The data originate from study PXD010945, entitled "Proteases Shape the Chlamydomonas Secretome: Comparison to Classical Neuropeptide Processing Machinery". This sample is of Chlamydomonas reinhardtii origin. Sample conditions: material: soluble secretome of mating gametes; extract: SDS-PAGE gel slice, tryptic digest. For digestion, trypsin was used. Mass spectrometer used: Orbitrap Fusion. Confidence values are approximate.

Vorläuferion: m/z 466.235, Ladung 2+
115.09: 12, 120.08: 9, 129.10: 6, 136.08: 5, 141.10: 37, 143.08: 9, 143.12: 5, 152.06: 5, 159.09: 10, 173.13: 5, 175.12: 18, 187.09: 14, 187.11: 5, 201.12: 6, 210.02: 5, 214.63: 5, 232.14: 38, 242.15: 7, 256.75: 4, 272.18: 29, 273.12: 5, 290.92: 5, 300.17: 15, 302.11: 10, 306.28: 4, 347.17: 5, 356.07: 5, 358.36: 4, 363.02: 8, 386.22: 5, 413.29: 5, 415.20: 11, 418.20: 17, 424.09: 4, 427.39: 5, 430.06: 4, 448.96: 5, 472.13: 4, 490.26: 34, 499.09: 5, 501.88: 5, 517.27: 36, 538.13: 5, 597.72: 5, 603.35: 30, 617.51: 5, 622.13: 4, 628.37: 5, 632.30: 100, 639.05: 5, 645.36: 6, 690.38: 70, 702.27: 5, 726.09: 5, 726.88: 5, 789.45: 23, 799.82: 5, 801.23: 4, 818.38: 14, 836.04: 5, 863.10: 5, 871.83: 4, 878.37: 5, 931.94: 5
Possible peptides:
1. LWDVADGR (confidence 99%)
Explained intensity: 39%
Backbone bonds with an ion: 7 of 7
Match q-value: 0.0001
Source protein: Angio-associated migratory cell protein (CHLRE_12g487200v5, A8IL73)
Protein positions: 152-159
Protein's organism: Chlamydomonas reinhardtii
Fragment ions:
| m/z | ion |
|---|---|
| 175.12 | y1 |
| 232.14 | y2 |
| 347.17 | y3 |
| 418.20 | y4 |
| 517.27 | y5 |
| 632.30 | y6 |
| 818.38 | y7 |
| 300.17 | b2 |
| 415.20 | b3 |
| 272.18 | a2 |
| 159.09 | immonium W |